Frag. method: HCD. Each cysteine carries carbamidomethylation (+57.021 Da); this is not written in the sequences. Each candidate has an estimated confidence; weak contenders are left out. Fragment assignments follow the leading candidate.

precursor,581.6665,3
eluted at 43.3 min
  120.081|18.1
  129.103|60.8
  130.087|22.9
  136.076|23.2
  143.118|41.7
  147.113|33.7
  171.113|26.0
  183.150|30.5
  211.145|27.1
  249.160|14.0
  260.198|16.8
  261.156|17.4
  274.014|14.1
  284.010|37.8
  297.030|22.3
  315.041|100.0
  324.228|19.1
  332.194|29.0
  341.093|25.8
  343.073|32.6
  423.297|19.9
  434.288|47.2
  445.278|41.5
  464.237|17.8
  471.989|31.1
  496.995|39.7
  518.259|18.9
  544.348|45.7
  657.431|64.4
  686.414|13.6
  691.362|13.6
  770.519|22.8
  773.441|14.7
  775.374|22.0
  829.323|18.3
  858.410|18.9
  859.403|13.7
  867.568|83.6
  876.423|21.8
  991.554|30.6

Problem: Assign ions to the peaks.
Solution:
ion	m/z
y1	147.11
y2	261.16
y3	332.19
y4	445.28
y5	544.35
y6	657.43
y7	770.52
y8	867.57
y8^2	434.29
b7	775.37
b8	876.42
y1-H2O	129.10
y1-NH3	130.09
b8-H2O	858.41
b8-NH3	859.40
internal-PL-CO	183.15
internal-PL	211.15
internal-PLL	324.23
internal-PLLV	423.30
imm(F)	120.08

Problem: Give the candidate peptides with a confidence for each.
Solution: KFAENQGTPLLVIANK [99%]

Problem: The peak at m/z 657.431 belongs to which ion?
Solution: m/z 657.431 is identified as y6, representing the last 6 residues (LVIANK), charge 1+.

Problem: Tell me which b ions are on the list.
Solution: b7 and b8.

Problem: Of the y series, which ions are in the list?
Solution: y1, y2, y3, y4, y5, y6, y7 and y8.

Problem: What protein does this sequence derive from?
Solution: ADP-ribosylation factor-like protein 4C (ARL4C, P56559), residues 113 to 128.